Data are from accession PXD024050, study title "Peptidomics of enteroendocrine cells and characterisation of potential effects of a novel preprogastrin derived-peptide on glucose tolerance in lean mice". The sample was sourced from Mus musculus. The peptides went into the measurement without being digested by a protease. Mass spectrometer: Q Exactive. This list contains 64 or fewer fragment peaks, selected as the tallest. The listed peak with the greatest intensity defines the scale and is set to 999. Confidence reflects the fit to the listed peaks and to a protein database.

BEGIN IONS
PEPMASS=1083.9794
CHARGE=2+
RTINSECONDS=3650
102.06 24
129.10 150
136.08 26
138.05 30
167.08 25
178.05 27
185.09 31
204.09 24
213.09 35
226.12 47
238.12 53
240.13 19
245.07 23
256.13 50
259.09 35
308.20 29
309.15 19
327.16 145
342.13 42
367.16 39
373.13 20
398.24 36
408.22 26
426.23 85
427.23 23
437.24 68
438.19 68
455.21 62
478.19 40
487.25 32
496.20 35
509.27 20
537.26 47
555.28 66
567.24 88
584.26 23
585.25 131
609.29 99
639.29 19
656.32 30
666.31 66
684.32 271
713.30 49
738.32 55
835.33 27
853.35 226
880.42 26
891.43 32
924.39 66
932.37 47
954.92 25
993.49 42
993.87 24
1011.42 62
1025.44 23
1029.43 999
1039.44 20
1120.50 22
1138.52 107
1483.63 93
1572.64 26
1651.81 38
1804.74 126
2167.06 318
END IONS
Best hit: EEPSAAVPDEIPPLEGDEDAS (confidence 0.90)
Intensity explained: 60% | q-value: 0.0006 | Protein: Heat shock protein HSP 90-beta (Hsp90ab1, P11499) | Residues: 698-718 | Precursor neutral mass: 2165.944 Da
Fragment annotation:
- a1, 102.06
- int. PS-18, 167.08
- int. PS, 185.09
- int. PD, 213.09
- int. PSA-18, 238.12
- int. DE, 245.07
- int. PSA, 256.13
- b2, 259.09
- int. IPP, 308.20
- int. PSAA, 327.16
- int. PDE, 342.13
- int. PSAAV, 426.23
- int. EIPP, 437.24
- int. PDEI, 455.21
- b5-18, 496.20
- b6-18, 567.24
- b6, 585.25
- int. PPLEGD, 609.29
- a7, 656.32
- b7-18, 666.31
- b7, 684.32
- y8, 835.33
- y9, 932.37
- y10-18, 1011.42
- b10, 1025.44
- y10, 1029.43
- b11-18, 1120.50
- b11, 1138.52
- y14, 1483.63